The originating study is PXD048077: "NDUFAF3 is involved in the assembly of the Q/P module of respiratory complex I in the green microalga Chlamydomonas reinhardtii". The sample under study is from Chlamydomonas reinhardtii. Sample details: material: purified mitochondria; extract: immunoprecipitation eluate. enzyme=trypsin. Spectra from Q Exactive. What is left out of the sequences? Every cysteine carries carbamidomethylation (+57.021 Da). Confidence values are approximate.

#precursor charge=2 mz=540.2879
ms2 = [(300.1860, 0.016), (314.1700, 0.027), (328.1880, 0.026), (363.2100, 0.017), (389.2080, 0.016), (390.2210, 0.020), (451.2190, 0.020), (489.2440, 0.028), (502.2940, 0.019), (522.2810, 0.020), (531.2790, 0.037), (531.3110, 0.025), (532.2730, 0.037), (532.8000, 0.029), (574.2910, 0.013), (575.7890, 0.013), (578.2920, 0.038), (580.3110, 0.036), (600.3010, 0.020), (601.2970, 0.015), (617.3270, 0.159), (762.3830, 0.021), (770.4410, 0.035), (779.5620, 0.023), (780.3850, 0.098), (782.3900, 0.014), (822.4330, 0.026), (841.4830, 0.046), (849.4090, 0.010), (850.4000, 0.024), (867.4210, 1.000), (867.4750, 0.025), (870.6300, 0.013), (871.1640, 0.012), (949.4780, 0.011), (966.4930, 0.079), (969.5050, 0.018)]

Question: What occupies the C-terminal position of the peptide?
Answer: Arginine, symbol R.

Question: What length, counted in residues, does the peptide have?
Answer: It contains 9 residues.

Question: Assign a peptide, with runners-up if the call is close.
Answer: LVSYDIVDR - very high

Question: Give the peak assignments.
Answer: 867.4210 (y7); 617.3270 (y5); 780.3850 (y6); 966.4930 (y8); 578.2920 (b5); 531.2790 (parent-H2O²⁺); 328.1880 (internal DIV); 850.4000 (y7-NH3); 762.3830 (y6-H2O); 600.3010 (y5-NH3); 502.2940 (y4); 389.2080 (y3); 300.1860 (b3); 949.4780 (y8-NH3); 849.4090 (y7-H2O)

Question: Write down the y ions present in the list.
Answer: y3, y4, y5, y6, y7 and y8.